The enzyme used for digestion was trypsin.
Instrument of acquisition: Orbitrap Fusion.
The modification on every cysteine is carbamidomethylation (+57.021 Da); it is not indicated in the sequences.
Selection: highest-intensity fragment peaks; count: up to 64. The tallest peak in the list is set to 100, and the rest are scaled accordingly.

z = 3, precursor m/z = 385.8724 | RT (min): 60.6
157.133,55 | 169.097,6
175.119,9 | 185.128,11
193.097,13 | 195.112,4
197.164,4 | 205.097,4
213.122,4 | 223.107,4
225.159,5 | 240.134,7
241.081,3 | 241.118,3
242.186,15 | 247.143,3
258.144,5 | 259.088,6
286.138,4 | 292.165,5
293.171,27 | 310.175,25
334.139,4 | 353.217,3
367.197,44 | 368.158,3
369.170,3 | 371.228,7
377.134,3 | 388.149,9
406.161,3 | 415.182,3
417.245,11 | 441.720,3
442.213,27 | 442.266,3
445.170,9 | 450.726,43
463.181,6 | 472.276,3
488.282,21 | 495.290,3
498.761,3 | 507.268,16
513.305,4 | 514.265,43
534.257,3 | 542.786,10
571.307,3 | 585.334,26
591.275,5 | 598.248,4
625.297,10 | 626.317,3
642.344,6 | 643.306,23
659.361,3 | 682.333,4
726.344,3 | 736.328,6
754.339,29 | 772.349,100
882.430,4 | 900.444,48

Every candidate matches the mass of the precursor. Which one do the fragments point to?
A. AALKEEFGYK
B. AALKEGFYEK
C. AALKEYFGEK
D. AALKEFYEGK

Result: A, AALKEEFGYK.

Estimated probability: 0.99
Fragment matches: 157.133 internal AL-CO | 185.128 internal AL | 205.097 internal FG | 240.134 internal KE-H2O | 242.186 internal LK | 258.144 internal KE | 292.165 y2-H2O | 310.175 y2 | 334.139 internal EFG | 353.217 internal LKE-H2O | 367.197 y3 | 368.158 internal FGY | 371.228 internal LKE | 388.149 internal EEF-H2O | 406.161 internal EEF | 441.720 y7-H2O(2+) | 442.213 y7-NH3(2+) | 442.266 internal ALKE | 450.726 y7(2+) | 463.181 internal EEFG | 495.290 b5-H2O | 507.268 y8(2+) | 513.305 b5 | 514.265 y4 | 534.257 internal KEEF | 542.786 y9(2+) | 625.297 y5-H2O | 642.344 b6 | 643.306 y5 | 754.339 y6-H2O | 772.349 y6 | 882.430 y7-H2O | 900.444 y7